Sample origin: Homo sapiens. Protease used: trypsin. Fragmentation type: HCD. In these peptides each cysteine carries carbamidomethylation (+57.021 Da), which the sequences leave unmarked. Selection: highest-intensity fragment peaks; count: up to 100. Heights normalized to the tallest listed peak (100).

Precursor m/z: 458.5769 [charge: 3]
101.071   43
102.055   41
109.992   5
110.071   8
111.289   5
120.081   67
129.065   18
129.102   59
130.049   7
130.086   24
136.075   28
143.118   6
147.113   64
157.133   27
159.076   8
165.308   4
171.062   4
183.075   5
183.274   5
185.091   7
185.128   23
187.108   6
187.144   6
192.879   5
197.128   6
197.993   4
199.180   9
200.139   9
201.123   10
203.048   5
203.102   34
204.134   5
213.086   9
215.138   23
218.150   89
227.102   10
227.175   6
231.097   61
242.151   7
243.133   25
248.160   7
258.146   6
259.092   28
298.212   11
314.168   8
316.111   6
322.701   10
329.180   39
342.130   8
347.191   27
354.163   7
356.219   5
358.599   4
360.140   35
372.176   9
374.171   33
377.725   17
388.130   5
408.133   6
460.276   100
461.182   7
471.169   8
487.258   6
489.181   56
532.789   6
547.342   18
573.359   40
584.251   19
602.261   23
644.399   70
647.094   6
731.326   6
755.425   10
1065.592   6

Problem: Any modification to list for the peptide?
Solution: No.

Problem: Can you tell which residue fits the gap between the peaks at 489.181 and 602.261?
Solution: The separation is 113.080, consistent with leucine or isoleucine (L/I) at residue mass 113.084.

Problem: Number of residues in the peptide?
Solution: Residues: 12.

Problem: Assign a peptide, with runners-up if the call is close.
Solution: TEEELQAILEAK
Estimated confidence: 99%
Next best: none close

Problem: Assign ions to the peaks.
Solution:
imm Q: 101.071
imm E: 102.055
y1-H2O: 129.102
y1-NH3: 130.086
y1: 147.113
AI-CO internal: 157.133
AI internal: 185.128
IL-CO internal: 199.180
y2-H2O: 200.139
y2-NH3: 201.123
a2: 203.102
b2-H2O: 213.086
EL-CO internal: 215.138
y2: 218.150
IL internal: 227.175
b2: 231.097
LQ internal: 242.151
EL internal: 243.133
EE internal: 259.092
AIL internal: 298.212
LEA internal: 314.168
y6++: 322.701
y3-H2O: 329.180
b3-H2O: 342.130
y3: 347.191
EEL-H2O internal: 354.163
ILE internal: 356.219
b3: 360.140
EEL internal: 372.176
y7-H2O++: 377.725
y4: 460.276
b4-H2O: 471.169
b4: 489.181
y5: 573.359
b5-H2O: 584.251
b5: 602.261
y6: 644.399
y7-NH3: 755.425